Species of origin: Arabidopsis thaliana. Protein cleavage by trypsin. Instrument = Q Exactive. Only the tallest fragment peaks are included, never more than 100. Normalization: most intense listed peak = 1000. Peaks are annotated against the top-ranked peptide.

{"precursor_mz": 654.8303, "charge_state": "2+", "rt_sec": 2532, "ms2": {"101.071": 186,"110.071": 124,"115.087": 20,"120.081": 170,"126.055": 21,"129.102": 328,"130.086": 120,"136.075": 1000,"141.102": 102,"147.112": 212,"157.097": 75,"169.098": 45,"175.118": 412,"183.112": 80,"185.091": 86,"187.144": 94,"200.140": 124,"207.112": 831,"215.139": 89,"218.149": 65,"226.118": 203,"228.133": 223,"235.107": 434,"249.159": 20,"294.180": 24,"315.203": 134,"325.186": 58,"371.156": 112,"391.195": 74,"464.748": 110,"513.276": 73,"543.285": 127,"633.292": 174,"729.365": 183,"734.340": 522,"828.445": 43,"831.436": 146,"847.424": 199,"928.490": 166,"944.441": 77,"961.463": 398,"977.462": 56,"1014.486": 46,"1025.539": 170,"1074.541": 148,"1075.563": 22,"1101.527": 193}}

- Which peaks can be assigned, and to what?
  101.071 is imm. Q, 136.075 is imm. Y, 175.118 is y1, 187.144 is internal-LT-CO, 200.140 is internal-LN-CO, 207.112 is a2, 215.139 is internal-LT, 228.133 is internal-LN, 235.107 is b2, 391.195 is y3, 633.292 is y5, 734.340 is y6, 847.424 is y7, 944.441 is y8-NH3, 961.463 is y8, 1074.541 is y9

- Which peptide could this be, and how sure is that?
  AYLNLTNQTDR
P(correct): 0.99

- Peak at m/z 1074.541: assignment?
  The ion y9 gives the peak at m/z 1074.541; it corresponds to the last 9 residues (LNLTNQTDR), charge 1+.

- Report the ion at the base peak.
  mz=136.075; ion=imm. Y; description=the immonium ion of tyrosine

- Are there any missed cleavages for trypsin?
  None were missed.

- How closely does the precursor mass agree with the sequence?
  Calc. m/z 654.8308, error -0.7 ppm.